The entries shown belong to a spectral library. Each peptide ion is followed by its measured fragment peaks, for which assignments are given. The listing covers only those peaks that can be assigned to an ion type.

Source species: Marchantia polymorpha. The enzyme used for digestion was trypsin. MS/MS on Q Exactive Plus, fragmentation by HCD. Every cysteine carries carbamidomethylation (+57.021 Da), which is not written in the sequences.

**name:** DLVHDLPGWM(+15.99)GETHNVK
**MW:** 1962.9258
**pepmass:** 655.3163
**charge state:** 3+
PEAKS
1033.4999; 16 b9
931.4285; 28 y8
867.4282; 27 y8-CH4SO
847.4283; 47 b8
819.3879; 25 y14++ iso1
818.8812; 20 y14++
786.8763; 12 y14-CH4SO++
784.3924; 79 y7
693.3536; 65 b6
636.2997; 37 y11++
633.9824; 17 parent-CH4SO+++
598.3247; 19 y5
580.2687; 42 b5
465.2444; 21 b4
447.2312; 12 b4-H2O
392.7005; 12 y7++
360.2242; 19 y3
343.2000; 13 y3-NH3
229.1167; 32 b2
211.1068; 21 b2-H2O
201.1230; 72 a2
159.0912; 100 imm. W
147.1124; 61 y1
130.0860; 34 y1-NH3
129.1021; 81 y1-H2O
110.0714; 71 imm. H
102.0552; 20 imm. E
Reliability: very strong, 98%

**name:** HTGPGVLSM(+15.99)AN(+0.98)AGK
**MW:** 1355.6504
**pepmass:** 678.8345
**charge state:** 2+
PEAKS
1219.5844; 11 y13
1155.5908; 12 y13-CH4SO
1118.5452; 39 y12
1082.4888; 10 b11
1054.5454; 20 y12-CH4SO
997.5275; 8 y11-CH4SO
808.3853; 11 y8
669.8243; 99 parent-H2O++
646.8329; 71 parent-CH4SO++
531.2693; 17 y11++
296.1332; 8 b3
275.1705; 30 y3
239.1133; 89 b2
221.1013; 11 b2-H2O
211.1174; 10 a2
204.1338; 27 y2
186.1213; 8 y2-H2O
147.1122; 22 y1
129.1020; 41 y1-H2O
110.0713; 100 imm. H
Reliability: strong, 85%

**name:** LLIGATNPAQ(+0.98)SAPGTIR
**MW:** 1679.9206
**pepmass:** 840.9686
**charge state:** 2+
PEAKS
1341.6746; 27 y14
1324.6372; 3 y14-NH3
1213.6096; 24 y12
1112.5652; 28 y11
998.5242; 100 y10
901.4625; 7 y9
830.4267; 10 y8
727.8784; 6 y15++
718.8760; 3 y15-H2O++
701.3934; 22 y7
665.3958; 4 b7-H2O
614.3623; 13 y6
569.3694; 3 b6
551.3546; 4 b6-H2O
543.3232; 30 y5
499.7630; 10 y10++
490.7614; 3 y10-H2O++
468.3177; 4 b5
440.3187; 4 a5
397.2803; 4 b4
355.2326; 13 int. LIGA
343.1978; 5 int. IGAT
288.2022; 4 y2
284.1976; 5 int. LIG
283.1418; 2 int. NPA
242.1491; 8 int. IGA
230.1124; 3 int. GAT
227.1749; 36 b2
226.1176; 4 int. APG
216.0968; 3 int. TN
215.1386; 3 int. TI
212.1014; 3 int. NP
199.1799; 19 a2
197.1283; 4 int. TI-H2O
175.1186; 20 y1
173.0921; 3 int. AT
171.1124; 6 int. IG
169.0964; 6 int. PA
129.0656; 4 int. GA
101.0712; 5 int. GA-CO
Reliability: very strong, 99%

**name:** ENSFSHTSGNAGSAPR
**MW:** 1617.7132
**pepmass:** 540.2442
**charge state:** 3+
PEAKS
1043.4077; 18 b10-H2O
929.3688; 7 b9-H2O
917.4356; 19 y10
900.4236; 20 y10-NH3
816.3928; 21 y9
785.3127; 9 b7-H2O
745.3337; 10 y15++
688.3163; 22 y14++
679.8060; 10 y14-NH3++
679.3128; 13 y14-H2O++
571.2698; 8 y12++
562.7556; 8 y12-NH3++
562.2626; 10 y12-H2O++
558.2968; 22 y6
557.7278; 8 b11-H2O++
527.7546; 10 y11++
487.2614; 100 y5
430.2410; 39 y4
343.2076; 22 y3
313.1133; 14 b3-H2O
272.1719; 25 y2
255.1445; 23 y2-NH3
244.0918; 9 b2
239.1139; 15 int. HT
235.1281; 8 y5-H2O++
226.0819; 33 b2-H2O
225.0972; 25 int. SH
207.1112; 6 y4-NH3++
189.0865; 8 int. TS
175.1186; 31 y1
172.1069; 8 y3++
158.0917; 9 y1-NH3
145.0609; 9 int. SG
129.0650; 6 int. AG
127.0503; 7 int. SG-H2O
120.0810; 28 imm. F
112.0870; 7 imm. R-NH3
110.0714; 91 imm. H
102.0550; 19 a1
Reliability: very strong, 99%

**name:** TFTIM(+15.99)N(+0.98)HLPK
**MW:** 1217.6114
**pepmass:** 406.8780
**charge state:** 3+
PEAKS
869.4505; 3 y7
756.3666; 20 y6
609.3336; 8 y5
513.2106; 11 int. IM(+15.99)N(+0.98)H
494.3090; 8 y4
485.7541; 5 y8++
476.7486; 3 y8-H2O++
435.2312; 7 y7++
403.2304; 3 y7-CH4SO++
378.6870; 6 y6++
366.1792; 4 int. N(+0.98)HL
357.2495; 7 y3
350.1703; 3 b3
305.1678; 2 y5++
253.0932; 4 int. N(+0.98)H
251.1497; 6 int. HL
249.1228; 10 b2
244.1649; 34 y2
231.1128; 3 b2-H2O
226.1541; 7 y2-H2O
221.1279; 100 a2
215.1389; 11 int. TI
211.1425; 4 int. LP
197.1285; 6 int. TI-H2O
187.1437; 61 int. TI-CO
147.1126; 37 y1
130.0861; 12 y1-NH3
129.1023; 22 y1-H2O
120.0808; 94 imm. F
110.0714; 9 imm. H
Reliability: very strong, 99%

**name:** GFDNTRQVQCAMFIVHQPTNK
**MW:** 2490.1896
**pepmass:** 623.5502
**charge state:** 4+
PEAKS
1083.6033; 14 y9
936.5323; 15 y8
823.4464; 38 y7
744.6807; 27 b19+++ iso1
744.3467; 15 b19+++
724.3724; 57 y6
706.3541; 7 y6-H2O
643.3401; 19 y11++
619.2960; 17 parent-NH3++++
619.0465; 16 parent-H2O++++
607.8193; 20 y10++
587.3170; 23 y5
570.2897; 34 y5-NH3
569.3036; 19 y5-H2O
542.3002; 46 y9++
468.7654; 16 y8++
459.2554; 100 y4
441.2464; 12 y4-H2O
412.2237; 22 y7++
365.1927; 14 int. VHQ
362.6897; 42 y6++
362.2014; 7 y3
313.1516; 7 int. PTN
285.1561; 9 y5-H2O++
261.1563; 35 y2
244.1276; 8 y2-NH3
147.1124; 41 y1
130.0862; 28 y1-NH3
129.1022; 74 y1-H2O
120.0807; 54 imm. F
110.0714; 74 imm. H
104.0530; 18 imm. M
101.0712; 58 imm. Q
Reliability: strong, 90%